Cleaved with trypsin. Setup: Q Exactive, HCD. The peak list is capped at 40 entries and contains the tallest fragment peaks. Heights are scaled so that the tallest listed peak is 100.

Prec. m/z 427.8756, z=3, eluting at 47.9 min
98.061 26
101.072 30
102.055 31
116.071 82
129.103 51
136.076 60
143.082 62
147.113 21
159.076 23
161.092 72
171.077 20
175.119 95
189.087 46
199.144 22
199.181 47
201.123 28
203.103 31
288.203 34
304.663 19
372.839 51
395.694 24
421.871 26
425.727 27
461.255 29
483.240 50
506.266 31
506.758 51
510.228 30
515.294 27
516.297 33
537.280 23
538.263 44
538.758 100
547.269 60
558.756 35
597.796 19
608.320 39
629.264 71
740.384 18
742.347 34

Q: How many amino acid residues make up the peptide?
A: It contains 11 residues.

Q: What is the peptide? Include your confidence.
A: STQDLEASM[Oxidation]RK (near certain)

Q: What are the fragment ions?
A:
mz,ion
101.072,immonium Q
102.055,immonium E
129.103,y1-H2O
147.113,y1
161.092,a2
171.077,b2-H2O
189.087,b2
304.663,y5 2+
421.871,precursor-H2O 3+
425.727,y7 2+
483.240,y8 2+
537.280,y4
538.263,y9-H2O 2+
538.758,y9-NH3 2+
547.269,y9 2+
597.796,y10 2+
608.320,y5

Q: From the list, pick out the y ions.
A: y1, y4, y5, y7, y8, y9 and y10.

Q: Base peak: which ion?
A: The ion y9-NH3 2+ accounts for m/z 538.758: the last 9 residues (QDLEASMRK), charge 2+ after loss of ammonia.

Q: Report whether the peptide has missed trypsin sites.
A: Yes: after R10 (1 in all).